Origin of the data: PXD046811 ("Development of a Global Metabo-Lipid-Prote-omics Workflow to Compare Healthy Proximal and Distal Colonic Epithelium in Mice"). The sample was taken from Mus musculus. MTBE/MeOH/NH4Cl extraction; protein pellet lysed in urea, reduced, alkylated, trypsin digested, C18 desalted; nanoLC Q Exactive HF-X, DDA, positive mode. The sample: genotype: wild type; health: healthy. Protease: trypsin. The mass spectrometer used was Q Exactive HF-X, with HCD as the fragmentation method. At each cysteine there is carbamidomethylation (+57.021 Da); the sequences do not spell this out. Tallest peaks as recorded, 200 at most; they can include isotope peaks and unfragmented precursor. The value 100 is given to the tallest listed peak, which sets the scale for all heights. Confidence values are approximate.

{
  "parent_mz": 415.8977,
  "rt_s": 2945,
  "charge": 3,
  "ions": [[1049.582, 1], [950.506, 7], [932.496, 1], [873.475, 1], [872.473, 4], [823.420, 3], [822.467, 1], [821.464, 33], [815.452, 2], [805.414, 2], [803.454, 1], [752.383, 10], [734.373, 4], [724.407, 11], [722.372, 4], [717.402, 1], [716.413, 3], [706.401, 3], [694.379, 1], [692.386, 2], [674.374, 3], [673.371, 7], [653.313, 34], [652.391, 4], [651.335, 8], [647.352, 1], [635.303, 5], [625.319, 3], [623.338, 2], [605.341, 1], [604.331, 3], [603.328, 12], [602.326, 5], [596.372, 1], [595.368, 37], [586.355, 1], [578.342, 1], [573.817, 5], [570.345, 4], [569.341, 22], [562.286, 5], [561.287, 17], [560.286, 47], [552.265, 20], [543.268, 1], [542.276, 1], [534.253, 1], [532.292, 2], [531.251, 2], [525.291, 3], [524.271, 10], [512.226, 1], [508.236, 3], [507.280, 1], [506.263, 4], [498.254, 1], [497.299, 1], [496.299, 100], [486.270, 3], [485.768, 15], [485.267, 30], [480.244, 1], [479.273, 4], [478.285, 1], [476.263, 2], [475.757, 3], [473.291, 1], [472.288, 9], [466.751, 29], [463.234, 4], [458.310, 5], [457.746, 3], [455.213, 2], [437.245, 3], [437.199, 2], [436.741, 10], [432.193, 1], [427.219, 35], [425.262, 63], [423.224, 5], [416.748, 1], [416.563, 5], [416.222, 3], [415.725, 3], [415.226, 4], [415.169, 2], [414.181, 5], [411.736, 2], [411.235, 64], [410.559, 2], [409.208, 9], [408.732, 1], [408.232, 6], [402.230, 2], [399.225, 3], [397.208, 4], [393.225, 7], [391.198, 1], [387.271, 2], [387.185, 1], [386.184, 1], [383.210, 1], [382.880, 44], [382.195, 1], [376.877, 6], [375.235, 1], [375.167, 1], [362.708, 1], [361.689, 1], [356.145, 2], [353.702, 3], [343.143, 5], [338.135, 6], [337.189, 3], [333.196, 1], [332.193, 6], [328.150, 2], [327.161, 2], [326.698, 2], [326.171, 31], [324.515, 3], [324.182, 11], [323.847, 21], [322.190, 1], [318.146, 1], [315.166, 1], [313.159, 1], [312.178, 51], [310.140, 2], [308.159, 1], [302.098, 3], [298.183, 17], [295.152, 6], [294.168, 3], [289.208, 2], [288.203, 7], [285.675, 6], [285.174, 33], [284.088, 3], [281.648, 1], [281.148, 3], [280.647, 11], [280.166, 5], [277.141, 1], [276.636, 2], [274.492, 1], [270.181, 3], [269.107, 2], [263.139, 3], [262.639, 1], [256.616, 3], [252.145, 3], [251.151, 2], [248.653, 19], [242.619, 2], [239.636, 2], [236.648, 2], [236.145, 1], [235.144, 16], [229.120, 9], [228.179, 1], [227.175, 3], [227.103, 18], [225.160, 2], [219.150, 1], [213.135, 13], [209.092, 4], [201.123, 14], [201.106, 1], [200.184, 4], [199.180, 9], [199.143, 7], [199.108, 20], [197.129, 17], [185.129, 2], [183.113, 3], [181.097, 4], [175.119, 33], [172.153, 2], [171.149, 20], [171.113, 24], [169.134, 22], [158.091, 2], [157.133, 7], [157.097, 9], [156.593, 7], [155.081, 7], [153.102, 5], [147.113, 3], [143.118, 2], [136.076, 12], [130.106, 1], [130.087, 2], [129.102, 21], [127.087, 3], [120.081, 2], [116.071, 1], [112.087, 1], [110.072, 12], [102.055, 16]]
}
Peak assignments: 147.11 y(1) +K, 950.51 y(8), 475.76 y(8)^2, 1049.58 y(9) +V, 525.29 y(9)^2, 573.82 y(10)^2 +P, 382.88 y(10)^3, 197.13 b(2) +VP, 653.31 b(6), 752.38 b(7) +V, 129.10 y(1)-H2O, 130.09 y(1)-NH3, 805.41 y(7)-NH3, 932.50 y(8)-H2O, 466.75 y(8)-H2O^2, 635.30 b(6)-H2O, 734.37 b(7)-H2O, 169.13 a(2), 724.41 a(7), 120.08 immonium F, 130.11 y(1)-H2O+i, 476.26 y(8)^2+i
Best match: VPVQNDVTVFK
Conf.: 0.50
Close rivals: another sequence or form (0.50)
Apparently also in the isolation window: TPVEPEVAIHR, 3+, precursor 416.56. Ions: 175.12 y(1), 199.11 b(2), 312.18 y(2), 425.26 y(3), 427.22 b(4), 496.30 y(4), 524.27 b(5), 595.37 y(5), 821.46 y(7), 823.42 b(8)